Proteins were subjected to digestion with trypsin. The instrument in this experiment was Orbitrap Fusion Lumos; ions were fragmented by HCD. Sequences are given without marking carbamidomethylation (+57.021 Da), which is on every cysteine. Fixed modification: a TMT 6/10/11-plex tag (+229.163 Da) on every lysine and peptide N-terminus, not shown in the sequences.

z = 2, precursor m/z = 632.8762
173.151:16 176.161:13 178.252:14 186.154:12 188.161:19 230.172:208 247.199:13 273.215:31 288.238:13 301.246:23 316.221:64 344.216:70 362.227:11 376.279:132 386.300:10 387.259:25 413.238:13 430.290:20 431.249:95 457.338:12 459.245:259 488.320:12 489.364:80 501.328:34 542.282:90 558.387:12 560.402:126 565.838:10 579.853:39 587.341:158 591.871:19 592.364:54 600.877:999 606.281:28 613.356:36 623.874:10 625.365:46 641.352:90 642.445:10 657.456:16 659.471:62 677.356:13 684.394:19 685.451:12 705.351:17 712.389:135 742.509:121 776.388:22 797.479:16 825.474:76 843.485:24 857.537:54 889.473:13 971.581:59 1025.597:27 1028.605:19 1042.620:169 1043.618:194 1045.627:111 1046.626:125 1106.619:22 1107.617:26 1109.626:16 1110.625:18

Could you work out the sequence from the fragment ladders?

The precursor at m/z 632.8762 with charge 2+ has a neutral mass of 1263.738 Da.

y ions in order from the C-terminus, measured from water plus a proton (19.018):
y1 376.279: +357.261 = K(+229.16)
y2 489.364: +113.085 = L/I
y3 560.402: +71.038 = A
y4 659.471: +99.069 = V
What is left from the last y ion to MH+: 605.27 = a gap of unknown composition

b ions in order from the N-terminus, measured from a proton (1.007):
b1 344.216: +343.209 = N with the terminal +229.16
b2 459.245: +115.029 = D
b3 606.281: +147.036 = M(+15.99)
b4 705.351: +99.070 = V
b5 776.388: +71.037 = A
b6 889.473: +113.085 = L/I
The gap from the last b ion to the whole peptide (MH+, less water) is 357.26, which corresponds to K(+229.16)

The peptide comes out as NDM(+15.99)VALK, calculated mass 1263.726 Da. The masses do not tell L from I, so that choice is not read from the ladders.

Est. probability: 99%
Identified fragments:
| m/z | ion |
|---|---|
| 230.17 | cleaved tag |
| 316.22 | a1 |
| 344.22 | b1 |
| 376.28 | y1 |
| 431.25 | a2 |
| 459.25 | b2 |
| 489.36 | y2 |
| 542.28 | b3-CH4SO |
| 560.40 | y3 |
| 600.88 | prec-CH4SO^2 |
| 606.28 | b3 |
| 623.87 | prec-H2O^2 |
| 641.35 | b4-CH4SO |
| 642.45 | y4-NH3 |
| 659.47 | y4 |
| 677.36 | a4 |
| 705.35 | b4 |
| 712.39 | b5-CH4SO |
| 742.51 | y5-CH4SO |
| 776.39 | b5 |
| 825.47 | b6-CH4SO |
| 857.54 | y6-CH4SO |
| 889.47 | b6 |